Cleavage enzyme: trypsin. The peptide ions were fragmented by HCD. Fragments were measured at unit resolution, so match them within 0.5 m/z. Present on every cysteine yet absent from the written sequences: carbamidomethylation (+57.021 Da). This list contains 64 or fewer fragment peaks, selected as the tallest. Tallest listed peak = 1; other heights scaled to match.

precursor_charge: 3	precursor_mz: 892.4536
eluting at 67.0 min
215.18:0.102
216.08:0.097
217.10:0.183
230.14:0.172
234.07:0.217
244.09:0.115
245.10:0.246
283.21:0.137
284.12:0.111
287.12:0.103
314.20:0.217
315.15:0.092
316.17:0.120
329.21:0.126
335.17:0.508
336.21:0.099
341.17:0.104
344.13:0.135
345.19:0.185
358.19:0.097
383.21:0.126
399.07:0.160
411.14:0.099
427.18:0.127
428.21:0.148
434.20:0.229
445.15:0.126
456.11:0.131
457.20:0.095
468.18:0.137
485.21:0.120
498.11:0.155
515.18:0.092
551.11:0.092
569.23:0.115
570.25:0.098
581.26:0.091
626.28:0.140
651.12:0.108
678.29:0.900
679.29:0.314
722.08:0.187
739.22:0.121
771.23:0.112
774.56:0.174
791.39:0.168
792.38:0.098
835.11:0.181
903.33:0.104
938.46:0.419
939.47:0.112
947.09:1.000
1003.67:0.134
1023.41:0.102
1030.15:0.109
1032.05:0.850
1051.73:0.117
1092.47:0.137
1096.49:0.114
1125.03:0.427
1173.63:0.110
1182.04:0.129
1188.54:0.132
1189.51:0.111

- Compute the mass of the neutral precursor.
  The calculation (m/z − 1.00728) × 3 returns 2674.339 Da.

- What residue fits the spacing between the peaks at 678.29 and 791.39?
  The peaks are 113.10 apart, matching leucine or isoleucine (L/I) with residue mass 113.08.

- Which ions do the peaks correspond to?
  * 234.07 = y2 +SK
* 335.17 = y3 +T
* 434.20 = y4 +V
* 581.26 = y5 +F
* 678.29 = y6 +P
* 791.39 = y7 +L
* 938.46 = y8 +F
* 1188.54 = y10 +HI
* 774.56 = y13(2+) +MLD
* 1096.49 = y19(2+)
* 1125.03 = y20(2+) +G
* 1182.04 = y21(2+) +N
* 314.20 = b3 +VVD
* 428.21 = b4 +N
* 485.21 = b5 +G
* 217.10 = y2-NH3
* 411.14 = b4-NH3
* 468.18 = b5-NH3
* 679.29 = y6 M+1
* 792.38 = y7 M+1
* 939.47 = y8 M+1
* 1189.51 = y10 M+1

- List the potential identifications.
    VVDNGEGISQEMLDHIFLPFVTSK (99%)

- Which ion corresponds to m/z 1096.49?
  m/z 1096.49, ion y19(2+), the last 19 residues (EGISQEMLDHIFLPFVTSK), charge 2+.

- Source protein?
  Sporulation kinase D (kinD, O31671), residues 440 to 463.

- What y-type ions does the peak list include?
  y2, y3, y4, y5, y6, y7, y8, y10, y13, y19, y20 and y21.

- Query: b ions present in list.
  b3, b4 and b5.